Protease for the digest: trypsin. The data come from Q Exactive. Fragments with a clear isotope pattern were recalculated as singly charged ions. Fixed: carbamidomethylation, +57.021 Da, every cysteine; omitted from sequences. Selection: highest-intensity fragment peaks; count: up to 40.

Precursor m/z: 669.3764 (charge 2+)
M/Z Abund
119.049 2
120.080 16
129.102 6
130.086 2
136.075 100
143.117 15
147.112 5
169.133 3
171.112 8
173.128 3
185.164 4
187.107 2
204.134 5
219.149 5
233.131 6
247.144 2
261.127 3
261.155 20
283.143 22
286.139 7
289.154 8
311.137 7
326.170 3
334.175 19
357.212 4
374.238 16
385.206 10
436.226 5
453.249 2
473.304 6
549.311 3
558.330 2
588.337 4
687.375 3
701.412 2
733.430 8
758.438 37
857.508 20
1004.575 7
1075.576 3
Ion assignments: y(1) = 147.112; y(2) = 204.134; y(3) = 261.155; y(4) = 374.238; y(5) = 473.304; y(6) = 588.337; y(7) = 701.412; y(8) = 758.438; y(9) = 857.508; y(10) = 1004.575; b(2) = 171.112; b(3) = 334.175; y(1)-H2O = 129.102; y(1)-NH3 = 130.086; y(2)-NH3 = 187.107; y(4)-NH3 = 357.212; a(2) = 143.117; int(FV-CO) = 219.149; int(FV) = 247.144; int(YF-CO) = 283.143; int(GLD) = 286.139; int(YF) = 311.137; int(VGLD) = 385.206; F immonium = 120.080; Y immonium = 136.075
Best hit: GLYFVGLDVIGGK - very strong
Elemental formula: C64H100N14O17 | Calculated mass: 1336.7391 Da | Mass error: -0.6 ppm | Matched intensity: 86% | Bond coverage: 11 of 12